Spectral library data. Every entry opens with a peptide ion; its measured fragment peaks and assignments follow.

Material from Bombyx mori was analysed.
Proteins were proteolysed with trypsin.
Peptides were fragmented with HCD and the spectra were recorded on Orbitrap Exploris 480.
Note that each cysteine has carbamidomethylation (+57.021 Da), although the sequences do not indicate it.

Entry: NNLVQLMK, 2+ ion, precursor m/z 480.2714
101.071 11 Imm-Q
104.053 17 Imm-M
110.072 40
116.071 12
120.081 44
128.108 10
129.103 74 y1-H2O
130.067 18
130.087 53 y1-NH3
136.076 100
141.103 10
147.113 93 y1
157.134 12
159.092 42
169.134 15
175.119 57
184.072 43
185.165 24
187.145 10
193.098 95
195.041 20
197.129 15
200.140 14
201.098 10 a2
207.114 14
212.067 36 b2-NH3
213.088 9
228.135 36
229.094 65 b2
235.110 13
238.119 14
242.151 11
244.167 10
262.152 30
263.103 9
266.114 11
278.154 45 y2
280.130 16
288.204 11
308.125 18
313.070 16
325.153 12 b3-NH3
337.189 18
341.220 50 internal LVQ
342.177 21 b3
373.191 10 internal QLM
379.199 10
391.239 32 y3
501.286 17 y4-H2O
502.272 31 y4-NH3
519.298 52 y4
584.321 22
589.345 15
618.368 65 y5
660.384 18
662.357 13
690.395 16
699.352 33
731.454 30 y6
732.448 10
762.419 10
796.400 18 b7-NH3
838.450 9
845.475 10
Certainty: very high, 99%

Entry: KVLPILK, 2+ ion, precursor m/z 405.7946
86.097 100 Imm-L/I
101.108 5 a1
102.055 8
110.071 3
120.081 49
126.055 6
128.107 3
129.103 51 y1-H2O
130.066 8
130.087 21 y1-NH3
132.081 3
136.076 20
141.103 20
143.045 3
147.113 33 y1
157.134 3
159.092 23
169.098 34
171.077 7
175.088 4
175.119 9
182.093 3
183.150 12
185.130 3
185.165 90
186.124 5
187.087 3
197.165 3
199.071 3
204.135 36
207.113 4
211.145 14 b2-NH3
213.160 15
260.197 9 y2
262.141 20
274.118 3
282.182 9
283.144 5
300.672 36
301.178 8
319.162 25
324.229 8 b3-NH3
341.146 3
397.209 31
397.784 5
414.235 3
432.247 21
438.314 3 b4
448.220 14
470.335 9 y4
471.338 12
472.242 5
485.275 3
503.285 36
552.397 4
568.358 7
582.326 6
583.430 3
584.422 10
595.287 4
600.337 63
645.350 5
650.365 4
683.490 8
Certainty: high, 95%

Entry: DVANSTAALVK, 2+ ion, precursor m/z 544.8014
120.081 20
127.087 5
129.102 10 y1-H2O
130.086 4 y1-NH3
132.081 3
136.076 10
141.066 3
142.086 5
143.119 2
147.113 11 y1
158.093 2
159.091 3
169.061 2
169.097 4
169.134 43
171.114 2
175.120 11
176.107 21
183.077 3
186.089 7
187.089 3
187.108 100 a2
197.129 21
200.104 7
215.103 34 b2
216.111 5
221.129 23
244.105 3
246.182 6 y2
249.124 6
284.140 3
286.141 4 b3
310.213 2
331.162 3 internal STAA
359.265 5 y3
403.206 8
421.231 20
430.304 4 y4
444.246 3
445.207 3
498.232 2
499.212 3
501.346 5 y5
528.253 4
532.249 17
602.392 5 y6
611.303 2
612.299 3
628.306 3
629.323 3
645.333 69
664.383 2
689.420 11 y7
734.334 2
744.401 28
778.424 7
786.438 3 y8-NH3
803.462 12 y8
824.428 3
841.455 47
847.422 4
857.474 4 y9-NH3
874.502 21 y9
891.506 9
Certainty: very high, 99%

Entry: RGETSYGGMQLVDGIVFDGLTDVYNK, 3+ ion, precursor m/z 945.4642
197.130 15 internal LT-H2O
201.125 12
207.114 14
211.144 16
213.161 14 internal LV
215.140 12 internal LT
217.135 12
219.150 14
226.120 12
260.108 12 internal MQ
261.157 36 y2
272.127 17 internal VDG
286.141 22 internal DGI
385.209 14 internal LVDG
424.220 41 y3
452.226 25
463.258 18
464.259 24
470.209 17 b9++
482.248 16
523.291 24 y4
534.228 42 b10++
551.296 21
568.277 12
590.776 56 b11++
611.328 13
638.319 20 y5
640.311 17 b12++
694.318 20 b6
698.363 36
726.339 20 b14++
739.368 29 y6
748.356 16
751.345 15 b7
808.360 60 b8
845.433 43
909.473 48 y8
911.408 15 a9
923.423 13
927.484 23
928.476 21
936.472 12
939.404 43 b9
976.478 51
1024.495 43 y9
1039.484 13
1051.624 14
1067.461 100 b10
1075.537 19
1152.562 16 y21++
1171.567 77 y10
1180.545 49 b11
1190.566 14
1251.623 12 a12
1252.622 13 y11-H2O
1270.635 63 y11
1279.618 27 b12
1304.618 18
1394.648 27 b13
1440.743 12 y13
1451.665 60 b14
1536.746 13 a15
1555.765 20 y14
1564.743 18 b15
Certainty: very high, 99%